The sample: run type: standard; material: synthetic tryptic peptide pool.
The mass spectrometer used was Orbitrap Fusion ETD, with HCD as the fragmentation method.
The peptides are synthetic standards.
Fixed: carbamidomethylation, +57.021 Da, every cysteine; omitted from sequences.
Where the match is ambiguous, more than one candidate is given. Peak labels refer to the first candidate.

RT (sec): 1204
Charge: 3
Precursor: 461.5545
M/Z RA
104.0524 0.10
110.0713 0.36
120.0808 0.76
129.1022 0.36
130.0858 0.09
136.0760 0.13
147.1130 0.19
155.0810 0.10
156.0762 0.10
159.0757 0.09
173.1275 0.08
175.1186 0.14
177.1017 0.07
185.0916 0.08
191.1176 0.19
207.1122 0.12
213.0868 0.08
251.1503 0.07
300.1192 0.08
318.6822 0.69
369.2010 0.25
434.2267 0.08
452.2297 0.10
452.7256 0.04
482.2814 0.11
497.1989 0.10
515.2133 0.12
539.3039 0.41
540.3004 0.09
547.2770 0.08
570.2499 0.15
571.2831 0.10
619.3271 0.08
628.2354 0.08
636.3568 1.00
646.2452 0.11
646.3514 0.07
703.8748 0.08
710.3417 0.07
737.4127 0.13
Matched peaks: 175.12 y1 +R, 369.20 y3 +GH, 482.28 y4 +L, 539.30 y5 +G, 636.36 y6 +P, 318.68 y6++, 737.41 y7 +T, 213.09 b2 +PD, 300.12 b3 +S, 515.21 b6 +ASG, 646.25 b7 +M, 619.33 y6-NH3, 497.20 b6-H2O, 628.24 b7-H2O, 185.09 a2, 155.08 internal PG, 159.08 internal SA, 104.05 imm. M, 110.07 imm. H, 540.30 y5 isotope
Potential peptides: {"PDSASGMTPGLGHR": "99%"}
Molecular formula: C56H91N19O20S
Theoretical neutral mass: 1381.6408 Da
Share of listed intensity explained: 59%
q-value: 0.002
Termini: one end was not made by the enzyme